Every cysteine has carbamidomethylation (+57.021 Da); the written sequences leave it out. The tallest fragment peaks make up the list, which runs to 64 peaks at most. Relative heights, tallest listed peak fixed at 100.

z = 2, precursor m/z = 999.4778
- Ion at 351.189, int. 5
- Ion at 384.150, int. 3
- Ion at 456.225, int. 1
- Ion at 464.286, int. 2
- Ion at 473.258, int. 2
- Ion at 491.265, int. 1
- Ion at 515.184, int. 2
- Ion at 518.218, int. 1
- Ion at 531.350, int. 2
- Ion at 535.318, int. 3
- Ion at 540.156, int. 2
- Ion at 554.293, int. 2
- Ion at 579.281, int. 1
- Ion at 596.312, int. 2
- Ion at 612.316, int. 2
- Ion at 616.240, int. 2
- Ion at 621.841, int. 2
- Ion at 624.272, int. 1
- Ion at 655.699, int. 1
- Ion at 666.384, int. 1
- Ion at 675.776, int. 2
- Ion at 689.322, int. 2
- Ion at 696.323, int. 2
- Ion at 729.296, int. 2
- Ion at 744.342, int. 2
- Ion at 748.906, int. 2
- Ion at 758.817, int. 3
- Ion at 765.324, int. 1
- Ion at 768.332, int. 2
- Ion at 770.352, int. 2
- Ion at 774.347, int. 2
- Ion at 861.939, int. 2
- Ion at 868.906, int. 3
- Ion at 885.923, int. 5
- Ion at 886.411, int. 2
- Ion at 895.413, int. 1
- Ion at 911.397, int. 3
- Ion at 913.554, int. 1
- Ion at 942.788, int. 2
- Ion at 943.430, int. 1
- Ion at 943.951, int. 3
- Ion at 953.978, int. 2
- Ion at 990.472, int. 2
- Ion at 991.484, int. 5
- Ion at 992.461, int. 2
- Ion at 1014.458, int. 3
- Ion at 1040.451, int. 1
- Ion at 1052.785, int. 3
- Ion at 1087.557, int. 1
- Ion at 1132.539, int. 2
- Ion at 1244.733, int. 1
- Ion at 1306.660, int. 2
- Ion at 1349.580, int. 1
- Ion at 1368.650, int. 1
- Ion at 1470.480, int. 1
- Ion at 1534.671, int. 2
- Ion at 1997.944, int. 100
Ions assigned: 464.286 y4 | 535.318 y5 | 1087.557 y9 | 1368.650 y12 | 885.923 y15^2+ | 774.347 b7 | 911.397 b8 | 1040.451 b9 | 1534.671 b13 | 758.817 b13-H2O^2+ | 990.472 precursor-H2O^2+ | 1997.944 precursor
Candidate: INCLEGSHEFFEAIGFK
Confidence in the match: 0.90
Calculated mass: 1996.9353 Da; Explained intensity: 59%; Bond coverage: 7 of 16; Taxon: Mus musculus; Neutral mass: 1996.941 Da; Order taken from the database: I1-N2, C3-E5, G6-S7, F10-E12, I14-K17

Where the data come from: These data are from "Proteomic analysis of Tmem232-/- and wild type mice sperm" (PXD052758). The sample is from Mus musculus. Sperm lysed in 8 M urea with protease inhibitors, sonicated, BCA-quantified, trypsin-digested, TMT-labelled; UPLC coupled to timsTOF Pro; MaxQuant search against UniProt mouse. Protease: trypsin. The mass spectrometer was timsTOF Pro. Note that fragments of known charge are reported as if singly charged.